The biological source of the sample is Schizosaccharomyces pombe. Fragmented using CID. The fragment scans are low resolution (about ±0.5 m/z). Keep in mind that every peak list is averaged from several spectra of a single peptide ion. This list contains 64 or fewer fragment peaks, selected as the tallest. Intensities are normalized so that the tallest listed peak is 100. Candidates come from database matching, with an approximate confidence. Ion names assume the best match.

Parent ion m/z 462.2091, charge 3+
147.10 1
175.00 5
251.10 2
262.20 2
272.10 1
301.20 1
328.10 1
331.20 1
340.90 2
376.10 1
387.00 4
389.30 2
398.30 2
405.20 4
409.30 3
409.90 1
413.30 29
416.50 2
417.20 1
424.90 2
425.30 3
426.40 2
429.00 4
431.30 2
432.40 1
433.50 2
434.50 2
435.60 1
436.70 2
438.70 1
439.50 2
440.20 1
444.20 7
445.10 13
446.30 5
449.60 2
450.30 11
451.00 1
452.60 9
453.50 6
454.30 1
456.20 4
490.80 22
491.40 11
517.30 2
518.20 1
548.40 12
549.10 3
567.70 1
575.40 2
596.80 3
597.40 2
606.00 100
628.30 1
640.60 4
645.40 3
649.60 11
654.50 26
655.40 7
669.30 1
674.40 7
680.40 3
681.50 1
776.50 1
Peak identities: 680.40 (y5) | 409.30 (y6^2 +H) | 490.80 (y7^2 +Y) | 548.40 (y8^2 +D) | 649.60 (y10^2 +SD) | 405.20 (b4) | 549.10 (b9^2) | 387.00 (b4-H2O) | 606.00 (y9^2 or b10^2) | 681.50 (y5 isotope)
Peptide call: SSDDYHYQTLR
Match confidence: near certain
Modified residues: none
Formula: C59H85N17O22
Cleavages seen: 6 of 10
Protein: Poly(A) ribonuclease pop2 (caf1, O74856)
Residues: 69-79
Organism: Schizosaccharomyces pombe